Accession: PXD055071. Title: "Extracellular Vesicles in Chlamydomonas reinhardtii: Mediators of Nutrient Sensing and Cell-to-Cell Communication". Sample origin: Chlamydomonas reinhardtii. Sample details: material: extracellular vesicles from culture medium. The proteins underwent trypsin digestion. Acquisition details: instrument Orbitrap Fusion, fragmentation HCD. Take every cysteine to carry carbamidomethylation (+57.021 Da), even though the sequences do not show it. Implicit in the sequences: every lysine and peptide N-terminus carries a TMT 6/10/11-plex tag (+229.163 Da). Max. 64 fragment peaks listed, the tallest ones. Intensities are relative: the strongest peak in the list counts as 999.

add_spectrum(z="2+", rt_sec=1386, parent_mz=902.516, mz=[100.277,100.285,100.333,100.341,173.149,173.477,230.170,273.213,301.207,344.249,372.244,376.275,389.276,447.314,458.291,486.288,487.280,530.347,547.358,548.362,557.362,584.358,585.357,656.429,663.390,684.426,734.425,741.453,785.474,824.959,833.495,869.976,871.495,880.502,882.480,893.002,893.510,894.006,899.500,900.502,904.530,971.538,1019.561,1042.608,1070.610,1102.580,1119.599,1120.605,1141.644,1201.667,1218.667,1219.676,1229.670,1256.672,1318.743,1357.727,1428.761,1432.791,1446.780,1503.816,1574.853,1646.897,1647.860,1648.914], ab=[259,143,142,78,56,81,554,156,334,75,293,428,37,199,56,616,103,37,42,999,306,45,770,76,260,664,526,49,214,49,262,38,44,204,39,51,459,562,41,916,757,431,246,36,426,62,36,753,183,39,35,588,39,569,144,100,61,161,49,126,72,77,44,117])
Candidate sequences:
- AANVVTDAVADTAK [confident, 99%]
Modifications: only the fixed ones
Monoisotopic mass: 1803.0144 Da
Explained intensity: 87%
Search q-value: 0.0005
Taxon: Chlamydomonas reinhardtii
Order not shown by the fragments: none
Peak identities: 548.36 is y3 | 900.50 is b7 | 585.36 is b4 | 904.53 is y7 | 1120.61 is y9 | 684.43 is b5 | 486.29 is b3 | 1219.68 is y10 | 1256.67 is b11 | 894.01 is parent-NH3 2+ | 230.17 is whole tag | 734.43 is y5 | 893.51 is parent-H2O 2+ | 971.54 is b8 | 376.28 is y1 | 1070.61 is b9 | 301.21 is b1 | 557.36 is a4 | 372.24 is b2 | 833.50 is y6 | 663.39 is y4 | 1019.56 is y8 | 785.47 is b6 | 447.31 is y2 | 1141.64 is b10 | 1432.79 is y12 | 273.21 is a1 | 1318.74 is y11 | 1503.82 is y13 | 1357.73 is b12 | 656.43 is a5 | 344.25 is a2 | 1428.76 is b13 | 458.29 is a3 | 1201.67 is y10-H2O | 530.35 is y3-H2O | 1042.61 is a9